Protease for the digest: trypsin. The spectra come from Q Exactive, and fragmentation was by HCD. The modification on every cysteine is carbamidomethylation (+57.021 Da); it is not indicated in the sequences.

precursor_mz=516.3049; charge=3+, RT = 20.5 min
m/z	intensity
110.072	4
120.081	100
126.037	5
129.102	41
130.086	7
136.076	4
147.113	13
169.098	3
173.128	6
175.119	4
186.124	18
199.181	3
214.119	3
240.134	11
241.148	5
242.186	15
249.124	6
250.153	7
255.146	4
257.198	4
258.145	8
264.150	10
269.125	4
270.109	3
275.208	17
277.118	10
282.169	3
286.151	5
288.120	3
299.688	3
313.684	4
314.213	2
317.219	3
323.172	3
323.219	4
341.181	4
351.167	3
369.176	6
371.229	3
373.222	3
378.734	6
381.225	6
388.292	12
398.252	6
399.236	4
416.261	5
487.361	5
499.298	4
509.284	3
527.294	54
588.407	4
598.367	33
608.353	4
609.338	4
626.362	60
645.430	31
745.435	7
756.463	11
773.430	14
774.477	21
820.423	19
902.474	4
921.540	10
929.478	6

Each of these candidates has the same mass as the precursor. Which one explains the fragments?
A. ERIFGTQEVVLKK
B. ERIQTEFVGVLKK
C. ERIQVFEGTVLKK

C (ERIQVFEGTVLKK). Series b and y, matched ions: 6 for A, 8 for B and 17 for C.

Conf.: confident, 99%
Annotation: y1 at 147.113; y2 at 275.208; y3 at 388.292; y4 at 487.361; y5 at 588.407; y6 at 645.430; y6++ at 323.219; y7 at 774.477; y8 at 921.540; b2 at 286.151; b3 at 399.236; b4 at 527.294; b4++ at 264.150; b5 at 626.362; b5++ at 313.684; b6 at 773.430; b7 at 902.474; y1-H2O at 129.102; y1-NH3 at 130.086; y2-H2O at 257.198; y6-H2O++ at 314.213; y7-H2O at 756.463; y7-H2O++ at 378.734; b2-NH3 at 269.125; b3-H2O at 381.225; b4-H2O at 509.284; b4-H2O++ at 255.146; b5-H2O at 608.353; b5-NH3 at 609.338; a4 at 499.298; a5 at 598.367; a6 at 745.435; GTV-H2O internal at 240.134; LK internal at 242.186; FE-CO internal at 249.124; GTV internal at 258.145; EGT-H2O internal at 270.109; FE internal at 277.118; EGT internal at 288.120; GTVL internal at 371.229; RIQ internal at 398.252; immonium F at 120.081